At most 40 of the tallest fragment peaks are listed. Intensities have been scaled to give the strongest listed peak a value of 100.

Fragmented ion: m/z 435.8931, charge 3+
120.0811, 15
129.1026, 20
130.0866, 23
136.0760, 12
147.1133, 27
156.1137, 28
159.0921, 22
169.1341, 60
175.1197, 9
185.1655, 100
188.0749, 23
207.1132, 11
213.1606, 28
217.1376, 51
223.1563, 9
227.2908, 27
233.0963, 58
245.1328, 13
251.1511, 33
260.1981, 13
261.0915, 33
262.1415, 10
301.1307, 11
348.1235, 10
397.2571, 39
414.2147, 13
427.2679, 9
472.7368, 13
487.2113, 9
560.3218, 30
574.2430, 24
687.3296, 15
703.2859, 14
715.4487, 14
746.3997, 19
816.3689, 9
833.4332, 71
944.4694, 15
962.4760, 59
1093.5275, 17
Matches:
* VLMESWYHLK: 99%
Mods: none
Formula: C62H92N14O15S
Precursor error: -1.0 ppm
Share of listed intensity explained: 75%
Backbone bonds with an ion: 8 of 9
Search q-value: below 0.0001
Measured neutral mass: 1304.657 Da
Assignments:
129.1026  y1-H2O
130.0866  y1-NH3
136.0760  imm(Y)
147.1133  y1
159.0921  imm(W)
185.1655  a2
213.1606  b2
217.1376  LM-CO internal
223.1563  HL-CO internal
233.0963  ME-CO internal
245.1328  LM internal
251.1511  HL internal
260.1981  y2
261.0915  ME internal
301.1307  YH internal
348.1235  MES internal
397.2571  y3
414.2147  YHL internal
472.7368  y7-H2O++
487.2113  WYH internal
560.3218  y4
574.2430  SWYH internal
746.3997  y5
833.4332  y6
944.4694  y7-H2O
962.4760  y7

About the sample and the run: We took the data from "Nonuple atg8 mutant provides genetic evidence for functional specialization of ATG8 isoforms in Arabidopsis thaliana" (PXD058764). The sample originates from Arabidopsis thaliana. Sample conditions: strain: Col-0; material: seedlings, 7-day-old; extract: streptavidin pull-down of biotinylated proteins, on-bead trypsin digest. Protease used: trypsin. Measured on Orbitrap Exploris 480 (HCD).